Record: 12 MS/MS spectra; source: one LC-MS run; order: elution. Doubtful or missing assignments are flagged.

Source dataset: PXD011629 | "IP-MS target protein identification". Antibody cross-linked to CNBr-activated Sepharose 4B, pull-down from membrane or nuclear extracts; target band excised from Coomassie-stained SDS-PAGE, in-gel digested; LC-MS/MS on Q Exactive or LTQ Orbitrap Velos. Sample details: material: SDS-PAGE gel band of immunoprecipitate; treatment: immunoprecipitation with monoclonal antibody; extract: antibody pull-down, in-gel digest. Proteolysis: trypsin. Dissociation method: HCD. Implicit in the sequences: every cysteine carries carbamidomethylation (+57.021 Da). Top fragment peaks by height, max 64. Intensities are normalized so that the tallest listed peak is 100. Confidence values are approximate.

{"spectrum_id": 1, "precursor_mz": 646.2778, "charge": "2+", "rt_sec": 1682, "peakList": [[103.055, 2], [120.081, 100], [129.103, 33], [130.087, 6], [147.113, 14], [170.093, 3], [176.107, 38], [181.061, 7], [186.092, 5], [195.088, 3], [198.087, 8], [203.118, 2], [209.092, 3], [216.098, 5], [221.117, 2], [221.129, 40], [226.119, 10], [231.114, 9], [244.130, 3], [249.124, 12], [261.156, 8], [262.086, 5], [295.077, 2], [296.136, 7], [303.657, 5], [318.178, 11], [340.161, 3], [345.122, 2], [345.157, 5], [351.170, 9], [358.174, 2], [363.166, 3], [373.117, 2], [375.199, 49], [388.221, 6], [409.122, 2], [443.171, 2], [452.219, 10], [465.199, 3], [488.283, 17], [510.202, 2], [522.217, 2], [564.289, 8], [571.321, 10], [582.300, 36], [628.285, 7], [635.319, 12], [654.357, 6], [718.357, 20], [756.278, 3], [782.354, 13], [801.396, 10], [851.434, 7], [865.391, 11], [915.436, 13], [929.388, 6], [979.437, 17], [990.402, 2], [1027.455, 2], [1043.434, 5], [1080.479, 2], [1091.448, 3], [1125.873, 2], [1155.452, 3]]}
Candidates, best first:
1. FTNM[Oxidation]M[Dioxidation]MIGGNK 0.60
2. FTNM[Oxidation]MM[Dioxidation]IGGNK 0.30
The doubt is over which residue is modified.
Peak annotations, assuming the first: 147.113 [y1] | 261.156 [y2] | 318.178 [y3] | 375.199 [y4] | 488.283 [y5] | 782.354 [y7] | 929.388 [y8] | 465.199 [y8++] | 1043.434 [y9] | 522.217 [y9++] | 249.124 [b2] | 363.166 [b3] | 510.202 [b4] | 129.103 [y1-H2O] | 130.087 [y1-NH3] | 244.130 [y2-NH3] | 358.174 [y4-NH3] | 865.391 [y8-CH4SO] | 979.437 [y9-CH4SO] | 1080.479 [y10-CH4SO] | 231.114 [b2-H2O] | 345.157 [b3-H2O] | 221.129 [a2] | 198.087 [internal TN-H2O] | 216.098 [internal TN] | 262.086 [internal NM[Oxidation]] | 295.077 [internal M[Dioxidation]M] | 120.081 [immonium F]

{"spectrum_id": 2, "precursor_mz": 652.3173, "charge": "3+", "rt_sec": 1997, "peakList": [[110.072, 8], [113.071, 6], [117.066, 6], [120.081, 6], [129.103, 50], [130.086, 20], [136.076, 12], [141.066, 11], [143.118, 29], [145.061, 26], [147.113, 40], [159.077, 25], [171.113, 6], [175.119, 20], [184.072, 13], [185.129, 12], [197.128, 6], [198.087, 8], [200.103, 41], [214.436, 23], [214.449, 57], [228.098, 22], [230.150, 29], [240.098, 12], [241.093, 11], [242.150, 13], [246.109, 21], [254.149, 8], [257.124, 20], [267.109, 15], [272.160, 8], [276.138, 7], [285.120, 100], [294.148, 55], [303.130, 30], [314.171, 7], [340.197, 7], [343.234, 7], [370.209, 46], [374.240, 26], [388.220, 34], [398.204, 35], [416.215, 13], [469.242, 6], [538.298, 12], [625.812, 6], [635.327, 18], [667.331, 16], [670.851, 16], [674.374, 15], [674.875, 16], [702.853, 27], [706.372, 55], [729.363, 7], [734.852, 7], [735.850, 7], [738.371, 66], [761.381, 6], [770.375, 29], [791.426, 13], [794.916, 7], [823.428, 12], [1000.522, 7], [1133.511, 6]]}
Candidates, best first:
1. SGTGIAAM[Dioxidation]SVMRPEQIM[Oxidation]K 0.20
2. SGTGIAAMSVM[Dioxidation]RPEQIM[Oxidation]K 0.15
The doubt is over which residue is modified.
Peak annotations, assuming the first: 147.113 [y1] | 294.148 [y2] | 761.381 [y6] | 734.852 [y12++] | 770.375 [y13++] | 145.061 [b2] | 246.109 [b3] | 303.130 [b4] | 416.215 [b5] | 129.103 [y1-H2O] | 130.086 [y1-NH3] | 230.150 [y2-CH4SO] | 276.138 [y2-H2O] | 343.234 [y3-CH4SO] | 702.853 [y12-CH4SO++] | 738.371 [y13-CH4SO++] | 228.098 [b3-H2O] | 285.120 [b4-H2O] | 398.204 [b5-H2O] | 469.242 [b6-H2O] | 117.066 [a2] | 388.220 [a5] | 242.150 [internal GIA] | 254.149 [internal TGI-H2O] | 272.160 [internal TGI]

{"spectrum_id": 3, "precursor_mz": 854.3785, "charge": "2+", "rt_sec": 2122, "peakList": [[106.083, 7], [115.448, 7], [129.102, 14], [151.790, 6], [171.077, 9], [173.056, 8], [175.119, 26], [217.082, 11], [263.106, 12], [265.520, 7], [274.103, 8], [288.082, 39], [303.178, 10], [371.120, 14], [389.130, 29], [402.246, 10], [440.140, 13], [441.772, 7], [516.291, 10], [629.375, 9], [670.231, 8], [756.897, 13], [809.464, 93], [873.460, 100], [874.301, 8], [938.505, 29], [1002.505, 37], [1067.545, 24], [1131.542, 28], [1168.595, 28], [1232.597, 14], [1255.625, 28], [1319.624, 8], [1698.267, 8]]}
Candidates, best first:
1. N[Deamidated]GDTSTEEPM[Oxidation]LNVQR 0.95
Precursor mass error: +0.4 ppm
Matched intensity: 83%
Peak annotations: 175.119 [y1] | 303.178 [y2] | 402.246 [y3] | 516.291 [y4] | 629.375 [y5] | 873.460 [y7] | 1002.505 [y8] | 1131.542 [y9] | 1232.597 [y10] | 1319.624 [y11] | 173.056 [b2] | 288.082 [b3] | 389.130 [b4] | 809.464 [y7-CH4SO] | 938.505 [y8-CH4SO] | 1067.545 [y9-CH4SO] | 1168.595 [y10-CH4SO] | 1255.625 [y11-CH4SO] | 371.120 [b4-H2O] | 217.082 [internal DT] | 274.103 [internal GDT]

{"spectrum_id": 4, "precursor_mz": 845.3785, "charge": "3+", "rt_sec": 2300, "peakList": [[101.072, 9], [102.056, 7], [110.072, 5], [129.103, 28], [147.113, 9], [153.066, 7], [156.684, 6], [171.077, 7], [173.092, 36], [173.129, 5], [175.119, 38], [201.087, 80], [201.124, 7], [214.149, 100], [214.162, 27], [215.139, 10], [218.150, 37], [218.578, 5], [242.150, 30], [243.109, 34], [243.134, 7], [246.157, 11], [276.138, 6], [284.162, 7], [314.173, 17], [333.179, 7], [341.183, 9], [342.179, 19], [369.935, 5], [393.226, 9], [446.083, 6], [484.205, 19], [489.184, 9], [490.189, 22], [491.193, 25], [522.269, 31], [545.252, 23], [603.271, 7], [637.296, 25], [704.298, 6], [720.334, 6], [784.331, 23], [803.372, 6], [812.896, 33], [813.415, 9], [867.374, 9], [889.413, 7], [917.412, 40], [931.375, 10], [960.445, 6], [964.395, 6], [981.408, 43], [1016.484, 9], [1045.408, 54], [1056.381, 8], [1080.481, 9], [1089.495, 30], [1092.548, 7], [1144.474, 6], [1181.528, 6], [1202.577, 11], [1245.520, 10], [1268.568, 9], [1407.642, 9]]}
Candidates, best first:
1. AEIQDM[Oxidation]KQELSTVNMM[Dioxidation]DEFAR 0.45
2. AEIQDM[Oxidation]KQELSTVNM[Dioxidation]MDEFAR 0.40
The doubt is over which residue is modified.
Peak annotations, assuming the first: 175.119 [y1] | 246.157 [y2] | 393.226 [y3] | 522.269 [y4] | 637.296 [y5] | 931.375 [y7] | 1045.408 [y8] | 1144.474 [y9] | 1245.520 [y10] | 201.087 [b2] | 314.173 [b3] | 704.298 [b6] | 960.445 [b8] | 1089.495 [b9] | 545.252 [b9++] | 1202.577 [b10] | 173.092 [a2] | 101.072 [immonium Q] | 102.056 [immonium E]

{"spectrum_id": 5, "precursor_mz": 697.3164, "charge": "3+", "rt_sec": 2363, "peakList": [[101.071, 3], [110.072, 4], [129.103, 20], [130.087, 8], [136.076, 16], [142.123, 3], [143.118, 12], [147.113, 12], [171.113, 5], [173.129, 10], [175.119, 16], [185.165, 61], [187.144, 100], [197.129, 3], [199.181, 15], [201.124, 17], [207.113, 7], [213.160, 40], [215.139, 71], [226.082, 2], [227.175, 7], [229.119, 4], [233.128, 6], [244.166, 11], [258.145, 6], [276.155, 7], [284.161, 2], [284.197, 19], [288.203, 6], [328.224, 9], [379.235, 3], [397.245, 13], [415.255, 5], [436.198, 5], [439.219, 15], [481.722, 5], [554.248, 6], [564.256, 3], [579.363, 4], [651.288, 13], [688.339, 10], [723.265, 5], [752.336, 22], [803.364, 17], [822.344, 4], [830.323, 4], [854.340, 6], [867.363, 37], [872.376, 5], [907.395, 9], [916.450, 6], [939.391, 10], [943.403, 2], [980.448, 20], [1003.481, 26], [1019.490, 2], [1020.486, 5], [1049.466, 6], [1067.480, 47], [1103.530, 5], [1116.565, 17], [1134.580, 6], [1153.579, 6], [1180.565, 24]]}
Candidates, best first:
1. VLAVNQENEQLM[Oxidation]EDYEK, carrying a sodium ion in place of a proton (+21.982 Da) at an undetermined site 0.90
Peak annotations: 147.113 [y1] | 276.155 [y2] | 439.219 [y3] | 554.248 [y4] | 830.323 [y6] | 943.403 [y7] | 854.340 [y13++] | 939.391 [y15++] | 213.160 [b2] | 284.197 [b3] | 1019.490 [b9] | 129.103 [y1-H2O] | 130.087 [y1-NH3] | 258.145 [y2-H2O] | 822.344 [y13-CH4SO++] | 907.395 [y15-CH4SO++] | 185.165 [a2] | 101.071 [immonium Q] | 136.076 [immonium Y]

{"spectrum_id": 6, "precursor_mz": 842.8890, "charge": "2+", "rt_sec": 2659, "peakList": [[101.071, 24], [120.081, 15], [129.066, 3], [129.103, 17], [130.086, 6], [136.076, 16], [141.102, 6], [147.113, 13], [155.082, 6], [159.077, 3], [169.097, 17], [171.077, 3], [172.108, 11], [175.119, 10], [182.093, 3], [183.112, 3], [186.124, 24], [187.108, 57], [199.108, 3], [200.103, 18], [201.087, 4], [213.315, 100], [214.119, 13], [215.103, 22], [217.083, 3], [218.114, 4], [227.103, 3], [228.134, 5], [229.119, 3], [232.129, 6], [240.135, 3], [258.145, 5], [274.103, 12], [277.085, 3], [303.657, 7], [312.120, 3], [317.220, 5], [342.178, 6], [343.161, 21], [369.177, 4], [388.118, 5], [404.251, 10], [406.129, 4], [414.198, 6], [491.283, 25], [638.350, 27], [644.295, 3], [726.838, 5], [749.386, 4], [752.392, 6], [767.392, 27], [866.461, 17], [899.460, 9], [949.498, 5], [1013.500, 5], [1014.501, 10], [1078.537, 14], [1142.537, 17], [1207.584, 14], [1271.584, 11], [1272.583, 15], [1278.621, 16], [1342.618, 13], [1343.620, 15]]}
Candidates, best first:
1. N[Deamidated]VQAEEM[Oxidation]VEFSSGLK 0.95
Precursor mass error: -1.6 ppm
Matched intensity: 57%
Peak annotations: 147.113 [y1] | 317.220 [y3] | 404.251 [y4] | 491.283 [y5] | 638.350 [y6] | 767.392 [y7] | 866.461 [y8] | 1013.500 [y9] | 1142.537 [y10] | 1271.584 [y11] | 1342.618 [y12] | 215.103 [b2] | 343.161 [b3] | 414.198 [b4] | 129.103 [y1-H2O] | 130.086 [y1-NH3] | 749.386 [y7-H2O] | 949.498 [y9-CH4SO] | 1078.537 [y10-CH4SO] | 1207.584 [y11-CH4SO] | 1278.621 [y12-CH4SO] | 726.838 [y13-H2O++] | 187.108 [a2] | 240.135 [internal SGL-H2O] | 258.145 [internal SGL] | 388.118 [internal EEM[Oxidation]-H2O] | 406.129 [internal EEM[Oxidation]] | 101.071 [immonium Q] | 120.081 [immonium F] | 1272.583 [y11 iso1] | 1343.620 [y12 iso1]

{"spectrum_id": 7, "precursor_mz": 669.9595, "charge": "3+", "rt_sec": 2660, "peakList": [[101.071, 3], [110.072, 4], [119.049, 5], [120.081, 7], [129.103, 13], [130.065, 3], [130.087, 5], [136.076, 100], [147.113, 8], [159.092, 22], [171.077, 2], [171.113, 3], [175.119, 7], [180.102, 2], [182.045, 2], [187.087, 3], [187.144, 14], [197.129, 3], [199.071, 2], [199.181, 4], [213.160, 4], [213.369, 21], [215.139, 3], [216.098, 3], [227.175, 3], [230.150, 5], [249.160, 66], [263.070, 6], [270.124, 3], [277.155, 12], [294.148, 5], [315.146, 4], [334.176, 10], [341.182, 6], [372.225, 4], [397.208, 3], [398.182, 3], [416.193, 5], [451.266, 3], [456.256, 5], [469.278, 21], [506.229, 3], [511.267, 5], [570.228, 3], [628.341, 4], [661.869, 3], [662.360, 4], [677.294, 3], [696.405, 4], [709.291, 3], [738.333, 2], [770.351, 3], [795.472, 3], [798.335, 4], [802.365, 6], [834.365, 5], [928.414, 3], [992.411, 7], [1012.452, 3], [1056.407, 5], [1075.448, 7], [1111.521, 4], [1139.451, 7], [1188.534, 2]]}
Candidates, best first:
1. YLGAWTLM[Oxidation]GHEYM[Dioxidation]EMK 0.25
2. YLGAWTLM[Oxidation]GHEYMEM[Dioxidation]K 0.10
The doubt is over which residue is modified.
Peak annotations, assuming the first: 147.113 [y1] | 570.228 [y4] | 1056.407 [y8] | 709.291 [y11++] | 277.155 [b2] | 334.176 [b3] | 129.103 [y1-H2O] | 130.087 [y1-NH3] | 1139.451 [y9-CH4SO] | 677.294 [y11-CH4SO++] | 249.160 [a2] | 171.113 [internal LG] | 187.144 [internal TL-CO] | 197.129 [internal TL-H2O] | 215.139 [internal TL] | 315.146 [internal GAW] | 416.193 [internal GAWT] | 110.072 [immonium H] | 136.076 [immonium Y] | 159.092 [immonium W]

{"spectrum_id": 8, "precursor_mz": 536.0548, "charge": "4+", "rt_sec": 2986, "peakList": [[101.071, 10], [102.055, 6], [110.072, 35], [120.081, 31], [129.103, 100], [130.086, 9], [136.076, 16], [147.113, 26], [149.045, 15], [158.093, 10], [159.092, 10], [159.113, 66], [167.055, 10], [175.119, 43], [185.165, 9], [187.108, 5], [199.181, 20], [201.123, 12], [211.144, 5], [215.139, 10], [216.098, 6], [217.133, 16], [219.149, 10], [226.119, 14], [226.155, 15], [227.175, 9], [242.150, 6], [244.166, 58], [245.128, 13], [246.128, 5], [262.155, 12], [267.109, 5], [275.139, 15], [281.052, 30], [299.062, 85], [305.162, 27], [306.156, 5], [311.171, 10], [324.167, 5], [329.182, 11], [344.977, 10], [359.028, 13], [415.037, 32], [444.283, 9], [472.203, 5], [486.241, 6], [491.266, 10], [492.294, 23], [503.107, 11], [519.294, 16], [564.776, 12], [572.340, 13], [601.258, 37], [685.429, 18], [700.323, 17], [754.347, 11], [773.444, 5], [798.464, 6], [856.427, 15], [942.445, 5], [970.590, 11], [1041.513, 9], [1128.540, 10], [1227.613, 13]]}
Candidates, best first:
1. SVHETRFEAAVKVIQSLPK via the M+2 peak 0.99
Matched intensity: 42%
Peak annotations: 147.113 [y1] | 244.166 [y2] | 444.283 [y4] | 572.340 [y5] | 685.429 [y6] | 187.108 [b2] | 324.167 [b3] | 1128.540 [b10] | 564.776 [b10++] | 1227.613 [b11] | 129.103 [y1-H2O] | 130.086 [y1-NH3] | 226.155 [y2-H2O] | 306.156 [b3-H2O] | 159.113 [a2] | 242.150 [internal AAV] | 311.171 [internal IQS-H2O] | 329.182 [internal IQS] | 101.071 [immonium Q] | 102.055 [immonium E] | 110.072 [immonium H] | 120.081 [immonium F]

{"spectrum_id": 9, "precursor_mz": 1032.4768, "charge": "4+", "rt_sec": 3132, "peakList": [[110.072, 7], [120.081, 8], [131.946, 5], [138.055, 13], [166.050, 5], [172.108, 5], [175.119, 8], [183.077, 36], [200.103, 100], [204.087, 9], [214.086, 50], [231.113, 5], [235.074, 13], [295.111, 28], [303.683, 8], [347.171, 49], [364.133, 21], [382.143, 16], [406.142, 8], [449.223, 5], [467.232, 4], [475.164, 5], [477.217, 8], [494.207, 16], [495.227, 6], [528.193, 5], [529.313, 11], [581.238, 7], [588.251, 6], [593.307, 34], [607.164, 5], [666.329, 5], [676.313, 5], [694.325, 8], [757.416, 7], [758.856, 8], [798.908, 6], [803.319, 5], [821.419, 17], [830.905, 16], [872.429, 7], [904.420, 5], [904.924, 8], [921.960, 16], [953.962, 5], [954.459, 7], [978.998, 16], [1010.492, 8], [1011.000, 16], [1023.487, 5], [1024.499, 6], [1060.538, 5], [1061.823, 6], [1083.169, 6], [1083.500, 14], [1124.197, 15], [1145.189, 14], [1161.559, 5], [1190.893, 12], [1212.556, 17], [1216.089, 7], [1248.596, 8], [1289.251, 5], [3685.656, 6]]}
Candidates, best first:
1. AQFM[Oxidation]SLWDGLDTDHSCQVIVM[Dioxidation]GATNRPQDLDSAIMR 0.15
2. AQFM[Oxidation]SLWDGLDTDHSCQVIVMGATNRPQDLDSAIM[Dioxidation]R 0.10
3. AQFMSLWDGLDTDHSCQVIVM[Dioxidation]GATNRPQDLDSAIM[Oxidation]R 0.10
The doubt is over which residue is modified.
Peak annotations, assuming the first: 175.119 [y1] | 904.420 [y16++] | 953.962 [y17++] | 1010.492 [y18++] | 1083.169 [y29+++] | 1145.189 [y30+++] | 200.103 [b2] | 347.171 [b3] | 494.207 [b4] | 581.238 [b5] | 694.325 [b6] | 183.077 [b2-NH3] | 676.313 [b6-H2O] | 172.108 [a2] | 666.329 [a6] | 364.133 [internal FM[Oxidation]S-H2O] | 382.143 [internal FM[Oxidation]S] | 495.227 [internal FM[Oxidation]SL] | 110.072 [immonium H] | 120.081 [immonium F] | 904.924 [y16++ iso1] | 954.459 [y17++ iso1] | 1011.000 [y18++ iso1] | 1083.500 [y29+++ iso1]

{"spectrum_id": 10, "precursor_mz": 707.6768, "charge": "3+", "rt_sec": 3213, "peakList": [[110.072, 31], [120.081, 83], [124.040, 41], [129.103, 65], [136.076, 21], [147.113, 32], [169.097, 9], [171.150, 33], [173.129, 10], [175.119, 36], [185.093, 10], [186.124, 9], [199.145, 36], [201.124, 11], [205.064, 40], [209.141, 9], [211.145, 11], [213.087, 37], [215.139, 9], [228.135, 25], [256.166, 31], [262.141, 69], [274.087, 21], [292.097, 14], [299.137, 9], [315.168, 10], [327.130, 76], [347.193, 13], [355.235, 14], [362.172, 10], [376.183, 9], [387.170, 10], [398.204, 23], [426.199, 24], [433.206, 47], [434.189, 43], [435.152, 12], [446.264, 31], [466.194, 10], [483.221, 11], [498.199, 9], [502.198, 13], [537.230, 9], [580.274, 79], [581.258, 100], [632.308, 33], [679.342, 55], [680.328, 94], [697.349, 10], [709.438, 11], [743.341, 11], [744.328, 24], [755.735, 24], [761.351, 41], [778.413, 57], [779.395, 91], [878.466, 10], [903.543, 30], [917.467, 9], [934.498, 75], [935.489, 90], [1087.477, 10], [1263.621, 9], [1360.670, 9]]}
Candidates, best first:
1. GM[Oxidation]SLNLEPDNVGVVVFGN[Deamidated]DK 0.70
2. GM[Oxidation]SLNLEPDN[Deamidated]VGVVVFGNDK 0.15
The doubt is over which residue is modified.
Peak annotations, assuming the first: 147.113 [y1] | 262.141 [y2] | 434.189 [y4] | 581.258 [y5] | 680.328 [y6] | 779.395 [y7] | 878.466 [y8] | 935.489 [y9] | 1263.621 [y12] | 1360.670 [y13] | 205.064 [b2] | 292.097 [b3] | 632.308 [b6] | 761.351 [b7] | 1087.477 [b10] | 129.103 [y1-H2O] | 917.467 [y9-H2O] | 274.087 [b3-H2O] | 387.170 [b4-H2O] | 502.198 [b5-NH3] | 697.349 [b7-CH4SO] | 743.341 [b7-H2O] | 744.328 [b7-NH3] | 171.150 [internal VV-CO] | 173.129 [internal SL-CO] | 185.093 [internal PD-CO] | 199.145 [internal VV] | 201.124 [internal SL] | 213.087 [internal PD] | 228.135 [internal LN] | 256.166 [internal VGV] | 315.168 [internal SLN] | 327.130 [internal PDN] | 355.235 [internal VGVV] | 426.199 [internal PDNV] | 435.152 [internal FGN[Deamidated]D] | 483.221 [internal PDNVG] | 120.081 [immonium F]

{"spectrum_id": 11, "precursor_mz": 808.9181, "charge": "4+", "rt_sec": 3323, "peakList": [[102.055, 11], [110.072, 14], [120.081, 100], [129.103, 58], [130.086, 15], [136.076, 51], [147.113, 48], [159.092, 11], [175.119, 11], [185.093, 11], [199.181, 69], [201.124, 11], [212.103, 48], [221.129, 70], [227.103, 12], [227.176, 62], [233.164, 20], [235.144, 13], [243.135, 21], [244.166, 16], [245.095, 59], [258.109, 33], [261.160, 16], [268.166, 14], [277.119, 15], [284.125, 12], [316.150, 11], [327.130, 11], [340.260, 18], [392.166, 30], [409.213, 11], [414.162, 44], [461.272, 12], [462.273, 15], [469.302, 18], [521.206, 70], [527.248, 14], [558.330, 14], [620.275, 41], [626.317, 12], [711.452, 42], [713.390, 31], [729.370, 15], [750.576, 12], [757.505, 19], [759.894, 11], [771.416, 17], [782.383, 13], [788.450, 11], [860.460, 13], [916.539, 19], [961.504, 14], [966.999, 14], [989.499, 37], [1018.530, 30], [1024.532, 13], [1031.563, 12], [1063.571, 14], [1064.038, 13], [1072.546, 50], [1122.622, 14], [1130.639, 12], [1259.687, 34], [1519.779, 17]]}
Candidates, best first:
1. LLLEPM[Oxidation]FEVPNSDIVCVEVDKEVVEGKK via the M+1 peak 0.95
Matched intensity: 57%
Peak annotations: 147.113 [y1] | 461.272 [y4] | 788.450 [y7] | 916.539 [y8] | 1031.563 [y9] | 1130.639 [y10] | 1259.687 [y11] | 759.894 [y13++] | 966.999 [y17++] | 1072.546 [y19++] | 227.176 [b2] | 340.260 [b3] | 469.302 [b4] | 713.390 [b6] | 860.460 [b7] | 989.499 [b8] | 129.103 [y1-H2O] | 130.086 [y1-NH3] | 771.416 [y7-NH3] | 1064.038 [y19-NH3++] | 199.181 [a2] | 961.504 [a8] | 316.150 [internal SDI] | 392.166 [internal PM[Oxidation]F] | 414.162 [internal PNSD] | 521.206 [internal EPM[Oxidation]F] | 527.248 [internal PNSDI] | 620.275 [internal PM[Oxidation]FEV] | 626.317 [internal PNSDIV] | 102.055 [immonium E] | 120.081 [immonium F]

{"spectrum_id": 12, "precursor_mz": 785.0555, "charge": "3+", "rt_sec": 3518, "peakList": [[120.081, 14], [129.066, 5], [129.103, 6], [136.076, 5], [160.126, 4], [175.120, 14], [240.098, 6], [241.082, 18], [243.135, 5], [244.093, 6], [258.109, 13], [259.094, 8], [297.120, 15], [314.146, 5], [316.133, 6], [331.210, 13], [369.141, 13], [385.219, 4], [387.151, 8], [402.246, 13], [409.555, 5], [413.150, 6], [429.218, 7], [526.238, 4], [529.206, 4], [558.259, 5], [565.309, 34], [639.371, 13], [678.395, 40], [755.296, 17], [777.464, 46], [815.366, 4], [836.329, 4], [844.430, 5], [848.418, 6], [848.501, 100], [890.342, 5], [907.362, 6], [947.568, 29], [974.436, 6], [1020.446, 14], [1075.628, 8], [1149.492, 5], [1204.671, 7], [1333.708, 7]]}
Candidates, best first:
1. QGQYS[Formyl]PM[Oxidation]AIEEQVAVIYAGVR 0.85
Precursor mass error: +1.1 ppm
Matched intensity: 82%
Peak annotations: 175.120 [y1] | 331.210 [y3] | 402.246 [y4] | 565.309 [y5] | 678.395 [y6] | 777.464 [y7] | 848.501 [y8] | 947.568 [y9] | 1075.628 [y10] | 1204.671 [y11] | 1333.708 [y12] | 314.146 [b3] | 836.329 [b7] | 907.362 [b8] | 1020.446 [b9] | 1149.492 [b10] | 385.219 [y4-NH3] | 297.120 [b3-NH3] | 890.342 [b8-NH3] | 129.066 [internal AG] | 240.098 [internal EQ-H2O] | 241.082 [internal EE-H2O] | 243.135 [internal IE] | 258.109 [internal EQ] | 259.094 [internal EE] | 316.133 [internal PM[Oxidation]A] | 369.141 [internal EEQ-H2O] | 387.151 [internal EEQ] | 429.218 [internal PM[Oxidation]AI] | 558.259 [internal PM[Oxidation]AIE] | 136.076 [immonium Y]